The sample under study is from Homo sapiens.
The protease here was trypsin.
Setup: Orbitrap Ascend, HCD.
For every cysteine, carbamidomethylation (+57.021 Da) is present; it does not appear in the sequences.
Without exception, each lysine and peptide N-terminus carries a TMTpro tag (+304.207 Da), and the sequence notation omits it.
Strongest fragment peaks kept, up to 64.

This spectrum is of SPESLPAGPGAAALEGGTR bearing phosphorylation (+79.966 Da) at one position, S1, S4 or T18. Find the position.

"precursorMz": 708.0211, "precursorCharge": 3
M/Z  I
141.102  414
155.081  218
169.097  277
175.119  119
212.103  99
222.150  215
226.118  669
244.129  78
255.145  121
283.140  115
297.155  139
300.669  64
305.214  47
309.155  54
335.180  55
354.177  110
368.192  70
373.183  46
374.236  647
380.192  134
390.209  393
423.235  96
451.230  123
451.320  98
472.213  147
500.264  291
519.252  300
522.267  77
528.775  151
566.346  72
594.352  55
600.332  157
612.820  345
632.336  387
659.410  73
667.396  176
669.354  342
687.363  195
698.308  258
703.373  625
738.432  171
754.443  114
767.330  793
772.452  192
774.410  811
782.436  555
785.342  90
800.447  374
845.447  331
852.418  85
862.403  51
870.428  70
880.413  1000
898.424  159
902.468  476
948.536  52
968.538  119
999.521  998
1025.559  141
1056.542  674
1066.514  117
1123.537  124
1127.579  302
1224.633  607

Localization to S1 is in line with b1 at 472.213 and b3 at 698.308; localization to S4 is not. The ion evidence from y8 at 774.410, y11 at 999.521 and y12 at 1056.542 matches a modified S1 and not a modification on T18. The site is S1: S(ph)PESLPAGPGAAALEGGTR.

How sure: very strong
Fragment annotation: 880.413 b5-18 | 999.521 y11 | 774.410 y8 | 767.330 b4-18 | 1056.542 y12 | 226.118 int(PAG) | 703.373 y7 | 1224.633 y14 | 902.468 y10 | 141.102 int(PA-28) | 390.209 y4 | 632.336 y6 | 800.447 b5-98 | 612.820 y14^2+ | 845.447 y9 | 1127.579 y13 | 519.252 y5 | 500.264 y11^2+ | 169.097 int(PA) | 698.308 b3 | 155.081 int(GP) | 687.363 b4-98 | 898.424 b5 | 600.332 b3-98 | 528.775 y12^2+ | 472.213 b1 | 1025.559 b8-98 | 297.155 int(PGAA) | 380.192 int(PAGPG) | 1123.537 b8 | 451.230 int(PAGPGA) | 968.538 b7-98 | 175.119 y1 | 1066.514 b7 | 283.140 int(AGPG) | 212.103 int(GPG) | 785.342 b4 | 368.192 int(PGAAA) | 870.428 a5 | 305.214 intact tag | 373.183 y4-17